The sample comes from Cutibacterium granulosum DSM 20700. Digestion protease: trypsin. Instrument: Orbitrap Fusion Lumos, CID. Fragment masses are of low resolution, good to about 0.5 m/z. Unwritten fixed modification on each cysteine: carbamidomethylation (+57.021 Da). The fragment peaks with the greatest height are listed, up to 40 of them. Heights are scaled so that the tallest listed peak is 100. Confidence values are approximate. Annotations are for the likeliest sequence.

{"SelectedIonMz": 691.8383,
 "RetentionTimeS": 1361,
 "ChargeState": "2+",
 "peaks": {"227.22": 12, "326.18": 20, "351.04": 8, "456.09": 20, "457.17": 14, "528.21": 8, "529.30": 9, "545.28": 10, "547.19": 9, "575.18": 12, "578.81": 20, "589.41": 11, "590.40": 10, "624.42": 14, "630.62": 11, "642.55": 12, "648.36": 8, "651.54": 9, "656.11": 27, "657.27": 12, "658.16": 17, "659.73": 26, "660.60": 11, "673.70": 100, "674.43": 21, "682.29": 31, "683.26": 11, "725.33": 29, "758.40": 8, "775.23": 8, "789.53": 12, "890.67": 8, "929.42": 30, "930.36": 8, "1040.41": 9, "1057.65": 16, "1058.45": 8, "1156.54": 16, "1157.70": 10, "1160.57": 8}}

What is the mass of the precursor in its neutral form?
Neutral mass = 2 × (m/z − 1.00728) = 1381.662 Da.

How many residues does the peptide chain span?
Residues: 13.

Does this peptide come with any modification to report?
Yes, the peptide is modified: oxidation on M6 and oxidation on M12.

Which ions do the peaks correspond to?
m/z 227.22: b2
m/z 326.18: b3
m/z 351.04: y3
m/z 529.30: y10^2
m/z 578.81: y11^2
m/z 624.42: y6
m/z 725.33: y7
m/z 929.42: y9
m/z 930.36: y9 M+1
m/z 1040.41: y10-NH3
m/z 1057.65: y10
m/z 1058.45: y10 M+1
m/z 1156.54: y11
m/z 1157.70: y11 M+1

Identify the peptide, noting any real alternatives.
#1 IIVQGM[Oxidation]TGSEGM[Oxidation]K	99%

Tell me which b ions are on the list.
b2 and b3.

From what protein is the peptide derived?
Succinate--CoA ligase [ADP-forming] subunit alpha (sucD, U1EX27), residues 11 to 23.

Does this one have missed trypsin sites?
None.

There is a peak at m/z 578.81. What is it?
The peak at m/z 578.81 belongs to y11^2, i.e. the last 11 residues (VQGMTGSEGMK), charge 2+.